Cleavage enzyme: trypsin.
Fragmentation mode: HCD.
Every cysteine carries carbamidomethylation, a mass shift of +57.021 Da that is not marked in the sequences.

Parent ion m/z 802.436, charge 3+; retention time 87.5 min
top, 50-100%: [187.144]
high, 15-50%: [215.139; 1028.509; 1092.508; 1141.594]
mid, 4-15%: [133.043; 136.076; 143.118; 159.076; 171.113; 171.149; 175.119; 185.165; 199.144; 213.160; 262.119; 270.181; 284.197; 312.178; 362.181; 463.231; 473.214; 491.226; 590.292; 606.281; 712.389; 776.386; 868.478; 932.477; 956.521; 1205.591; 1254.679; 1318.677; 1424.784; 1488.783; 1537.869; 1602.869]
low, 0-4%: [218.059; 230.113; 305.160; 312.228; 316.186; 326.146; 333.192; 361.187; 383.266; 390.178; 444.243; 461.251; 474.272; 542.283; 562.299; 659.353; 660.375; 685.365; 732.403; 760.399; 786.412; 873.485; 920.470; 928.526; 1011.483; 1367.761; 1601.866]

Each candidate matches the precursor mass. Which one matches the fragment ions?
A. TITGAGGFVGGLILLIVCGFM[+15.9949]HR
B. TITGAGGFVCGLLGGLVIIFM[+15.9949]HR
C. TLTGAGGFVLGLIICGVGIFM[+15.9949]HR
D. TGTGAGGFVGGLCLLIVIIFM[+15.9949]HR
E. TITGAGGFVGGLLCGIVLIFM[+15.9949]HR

(C)
For the b and y ions, the match counts are 8 for A, 8 for B, 14 for C, 5 for D and 8 for E.

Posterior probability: 99%
What each peak is: C(cam) immonium (133.043), internal LG-CO (143.118), internal TG (159.076), internal LG (171.113), y1 (175.119), internal VL-CO (185.165), a2 (187.144), internal VL (213.160), b2 (215.139), internal CG (218.059), y3++ (230.113), internal GGF (262.119), internal VLG (270.181), internal LGL (284.197), y2 (312.178), b3 (316.186), internal GGFV (361.187), internal VLGL (383.266), b5 (444.243), y4-CH4SO (542.283), y4 (606.281), y6-CH4SO (712.389), y6 (776.386), b9-H2O (786.412), y8-CH4SO (868.478), y8 (932.477), b11-H2O (956.521), y9-CH4SO (1028.509), y9 (1092.508), y10-CH4SO (1141.594), y10 (1205.591), y11-CH4SO (1254.679), y11 (1318.677), y12-CH4SO (1367.761), y13-CH4SO (1424.784), y13 (1488.783), y14-CH4SO (1537.869), y14 (1601.866), y14 M+1 (1602.869)